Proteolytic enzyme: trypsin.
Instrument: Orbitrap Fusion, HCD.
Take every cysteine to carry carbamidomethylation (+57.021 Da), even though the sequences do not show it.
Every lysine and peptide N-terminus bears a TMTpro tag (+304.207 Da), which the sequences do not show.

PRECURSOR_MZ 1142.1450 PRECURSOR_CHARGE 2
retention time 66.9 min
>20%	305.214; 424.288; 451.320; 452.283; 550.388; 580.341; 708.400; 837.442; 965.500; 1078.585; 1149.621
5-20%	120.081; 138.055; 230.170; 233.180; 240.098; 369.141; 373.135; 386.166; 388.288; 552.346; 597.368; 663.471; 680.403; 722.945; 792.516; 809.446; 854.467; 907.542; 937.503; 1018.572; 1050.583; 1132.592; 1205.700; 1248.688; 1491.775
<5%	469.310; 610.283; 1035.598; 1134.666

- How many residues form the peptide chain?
  The peptide is 14 residues long.

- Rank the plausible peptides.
  FQQEQLAVQDELVK - firm

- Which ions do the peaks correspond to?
  451.320,y1
550.388,y2
663.471,y3
792.516,y4
907.542,y5
1035.598,y6
1134.666,y7
1205.700,y8
452.283,b1
580.341,b2
708.400,b3
837.442,b4
965.500,b5
1078.585,b6
1149.621,b7
1248.688,b8
1491.775,b10
1018.572,y6-NH3
1132.592,b7-NH3
424.288,a1
552.346,a2
680.403,a3
809.446,a4
937.503,a5
1050.583,a6
373.135,internal QDE
386.166,internal QQE
120.081,imm(F)
305.214,intact tag